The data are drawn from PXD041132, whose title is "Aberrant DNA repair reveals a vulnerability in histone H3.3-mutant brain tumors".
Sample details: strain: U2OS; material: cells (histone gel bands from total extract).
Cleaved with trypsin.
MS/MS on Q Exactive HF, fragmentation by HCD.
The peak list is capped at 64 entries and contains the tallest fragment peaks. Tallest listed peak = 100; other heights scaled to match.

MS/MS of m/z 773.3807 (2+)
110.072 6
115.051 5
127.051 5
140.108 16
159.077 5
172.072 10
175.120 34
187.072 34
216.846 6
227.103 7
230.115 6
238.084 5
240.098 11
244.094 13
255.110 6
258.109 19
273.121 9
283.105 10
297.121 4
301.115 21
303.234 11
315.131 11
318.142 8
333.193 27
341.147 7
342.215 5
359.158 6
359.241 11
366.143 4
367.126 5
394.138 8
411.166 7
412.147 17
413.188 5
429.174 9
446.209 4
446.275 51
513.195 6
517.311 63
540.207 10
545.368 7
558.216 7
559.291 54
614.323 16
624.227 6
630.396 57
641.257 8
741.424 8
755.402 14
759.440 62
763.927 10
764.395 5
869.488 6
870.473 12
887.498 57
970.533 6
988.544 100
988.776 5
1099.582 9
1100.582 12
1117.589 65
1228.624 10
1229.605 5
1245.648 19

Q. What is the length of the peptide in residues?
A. Residue count: 14.

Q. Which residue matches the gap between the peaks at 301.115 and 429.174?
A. Taking the difference yields 128.059, in agreement with glutamine (Q), residue mass 128.059.

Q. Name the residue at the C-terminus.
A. Arginine, symbol R.

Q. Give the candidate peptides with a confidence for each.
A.
- GGGEQETQELASK[Propionyl]R: 0.90

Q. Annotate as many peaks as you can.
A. 175.120 is y1; 359.241 is y2; 446.275 is y3; 517.311 is y4; 630.396 is y5; 759.440 is y6; 887.498 is y7; 988.544 is y8; 1117.589 is y9; 1245.648 is y10; 115.051 is b2; 172.072 is b3; 301.115 is b4; 429.174 is b5; 558.216 is b6; 342.215 is y2-17; 741.424 is y6-18; 869.488 is y7-18; 870.473 is y7-17; 970.533 is y8-18; 1099.582 is y9-18; 1228.624 is y10-17; 614.323 is y10-18(2+); 283.105 is b4-18; 411.166 is b5-18; 412.147 is b5-17; 540.207 is b6-18; 641.257 is b7-18; 273.121 is a4; 159.077 is int(AS); 187.072 is int(GE); 230.115 is int(TQ); 240.098 is int(EQ-18); 244.094 is int(GGE); 258.109 is int(EQ); 297.121 is int(GEQ-18); 315.131 is int(GEQ); 341.147 is int(QET-18); 359.158 is int(QET); 1100.582 is y9-18 isotope

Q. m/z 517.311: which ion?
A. mz=517.311; ion=y4; description=the last 4 residues (ASKR), charge 1+

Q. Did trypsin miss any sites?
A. No missed sites.

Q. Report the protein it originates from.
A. Transcriptional regulator protein Pur-beta (PURB, Q96QR8), residues 25 to 38.

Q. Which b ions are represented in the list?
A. b2, b3, b4, b5 and b6.